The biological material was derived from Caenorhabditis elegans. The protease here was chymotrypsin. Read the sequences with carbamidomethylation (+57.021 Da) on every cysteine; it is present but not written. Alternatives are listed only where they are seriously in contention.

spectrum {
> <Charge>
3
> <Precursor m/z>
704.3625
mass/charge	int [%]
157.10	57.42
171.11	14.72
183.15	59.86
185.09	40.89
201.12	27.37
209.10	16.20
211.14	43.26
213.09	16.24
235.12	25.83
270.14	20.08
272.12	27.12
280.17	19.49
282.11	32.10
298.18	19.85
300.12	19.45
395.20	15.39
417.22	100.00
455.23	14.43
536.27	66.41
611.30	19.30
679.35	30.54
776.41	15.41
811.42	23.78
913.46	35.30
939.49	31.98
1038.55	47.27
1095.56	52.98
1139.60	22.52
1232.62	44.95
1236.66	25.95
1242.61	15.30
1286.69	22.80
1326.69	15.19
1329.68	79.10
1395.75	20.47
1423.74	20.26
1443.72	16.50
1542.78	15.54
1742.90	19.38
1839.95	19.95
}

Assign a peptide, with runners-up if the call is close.
1. GVDPSLVNPHGGAVSIGHPIGM (99%)

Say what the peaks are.
* 157.10 = b(2)
* 171.11 = int AV
* 183.15 = int PI-CO
* 185.09 = int PS
* 201.12 = int SL
* 211.14 = int PI
* 213.09 = int DP
* 235.12 = int PH
* 272.12 = b(3)
* 280.17 = int PSL-H2O
* 282.11 = int DPS-H2O
* 298.18 = int PSL
* 300.12 = int DPS
* 417.22 = y(4)
* 611.30 = y(6)
* 811.42 = y(8)
* 1038.55 = y(11)
* 1095.56 = y(12)
* 1232.62 = y(13)
* 1329.68 = y(14)
* 1443.72 = y(15)
* 1542.78 = y(16)
* 1742.90 = y(18)
* 1839.95 = y(19)

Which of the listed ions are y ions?
y4, y6, y8, y11, y12, y13, y14, y15, y16, y18 and y19.

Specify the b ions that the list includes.
b2 and b3.

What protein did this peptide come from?
Acetyl-CoA acetyltransferase homolog, mitochondrial (kat-1, Q22100), residues 348 to 369.

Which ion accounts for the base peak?
At m/z 417.22 the ion is y(4), which denotes the last 4 residues (PIGM), charge 1+.